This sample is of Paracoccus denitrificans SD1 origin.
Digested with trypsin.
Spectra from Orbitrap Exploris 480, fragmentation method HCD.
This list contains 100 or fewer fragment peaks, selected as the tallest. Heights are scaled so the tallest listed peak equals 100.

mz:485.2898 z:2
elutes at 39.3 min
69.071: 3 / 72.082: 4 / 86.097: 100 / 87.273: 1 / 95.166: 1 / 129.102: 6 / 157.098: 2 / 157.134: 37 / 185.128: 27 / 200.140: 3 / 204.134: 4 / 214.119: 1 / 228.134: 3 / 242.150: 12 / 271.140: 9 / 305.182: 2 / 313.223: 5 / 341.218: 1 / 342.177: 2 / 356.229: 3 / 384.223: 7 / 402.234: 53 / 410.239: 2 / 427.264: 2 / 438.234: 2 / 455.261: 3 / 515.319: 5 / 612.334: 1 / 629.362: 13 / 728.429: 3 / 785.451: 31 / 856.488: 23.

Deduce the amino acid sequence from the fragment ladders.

For precursor m/z 485.2898 and charge 2+: neutral mass 968.565 Da.

Beginning at water plus a proton (19.018), read the y ions from the C-terminus:
y2 204.134: +185.116 = maybe G + K; order not shown
y3 305.182: +101.048 = T
y4 402.234: +97.052 = P
y5 515.319: +113.085 = L/I
y6 629.362: +114.043 = N
y7 728.429: +99.067 = V
y8 785.451: +57.022 = G
y9 856.488: +71.037 = A
From: last y ion; to: whole peptide (MH+); difference: 113.08 = L/I

b series, N-terminal residue first, counted from a proton (1.007):
b2 185.128: +184.121 = maybe A + L/I; order not shown
b3 242.150: +57.022 = G
b4 341.218: +99.068 = V
b5 455.261: +114.043 = N

What the steps support is LAGVNLPT<gap 185.116>; they leave the rest open. Any L could be I.

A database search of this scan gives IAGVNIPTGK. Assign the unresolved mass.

185.116 = GK (calculated 185.116)
The peptide's calculated mass is 968.565 Da.

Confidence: 99%
Peaks accounted for: 72.08 [immonium V], 86.10 [immonium L/I], 129.10 [y1-18], 157.10 [internal-GV], 157.13 [a2], 185.13 [b2], 200.14 [internal-NI-28], 204.13 [y2], 214.12 [internal-VN], 228.13 [internal-NI], 242.15 [b3], 271.14 [internal-GVN], 305.18 [y3], 313.22 [a4], 341.22 [b4], 342.18 [internal-AGVN], 384.22 [y4-18], 402.23 [y4], 427.26 [a5], 438.23 [b5-17], 455.26 [b5], 515.32 [y5], 612.33 [y6-17], 629.36 [y6], 728.43 [y7], 785.45 [y8], 856.49 [y9]